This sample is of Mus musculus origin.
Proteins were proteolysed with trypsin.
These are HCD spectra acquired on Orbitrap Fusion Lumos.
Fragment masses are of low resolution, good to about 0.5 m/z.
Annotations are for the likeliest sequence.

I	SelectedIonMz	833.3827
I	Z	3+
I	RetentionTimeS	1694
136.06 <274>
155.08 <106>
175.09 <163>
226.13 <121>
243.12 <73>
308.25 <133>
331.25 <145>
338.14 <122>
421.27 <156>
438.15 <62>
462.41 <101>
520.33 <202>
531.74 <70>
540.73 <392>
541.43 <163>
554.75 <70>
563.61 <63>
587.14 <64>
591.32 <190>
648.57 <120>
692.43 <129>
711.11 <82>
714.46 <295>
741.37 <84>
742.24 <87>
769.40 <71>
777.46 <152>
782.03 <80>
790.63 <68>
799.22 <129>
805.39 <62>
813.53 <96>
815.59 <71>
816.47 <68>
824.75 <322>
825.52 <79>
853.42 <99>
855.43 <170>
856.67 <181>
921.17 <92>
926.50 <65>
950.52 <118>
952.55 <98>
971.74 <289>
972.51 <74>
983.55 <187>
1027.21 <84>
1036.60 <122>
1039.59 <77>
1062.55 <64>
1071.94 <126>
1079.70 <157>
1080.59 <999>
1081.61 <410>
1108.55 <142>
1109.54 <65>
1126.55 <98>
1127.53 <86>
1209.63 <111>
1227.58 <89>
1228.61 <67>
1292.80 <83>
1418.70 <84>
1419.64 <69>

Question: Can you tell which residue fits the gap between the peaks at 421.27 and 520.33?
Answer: The gap equals 99.06 and corresponds to valine (V), which has a residue mass of 99.07.

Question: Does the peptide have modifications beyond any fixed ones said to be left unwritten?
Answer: Yes, it is modified: oxidation on M9.

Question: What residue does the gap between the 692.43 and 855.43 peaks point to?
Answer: The gap amounts to 163.00; the matching residue is tyrosine (Y) at residue mass 163.06.

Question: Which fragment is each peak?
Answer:
136.06  Y immonium
155.08  b3++
175.09  y1
308.25  b3
421.27  b4
462.41  y4
520.33  b5
540.73  y10++
554.75  b11-H2O++
591.32  y5
692.43  y6
777.46  b8
813.53  b16-H2O++
855.43  y7
926.50  y8
983.55  y9
1062.55  y10-H2O
1080.59  y10
1081.61  y10 isotope
1108.55  b11-H2O
1109.54  b11-H2O isotope
1126.55  b11
1127.53  b11 isotope
1209.63  y11
1418.70  b13
1419.64  b13 isotope

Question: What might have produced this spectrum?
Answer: {"VAHIVAGEM[Oxidation]DSYEPGAYTEGVMR": 0.99}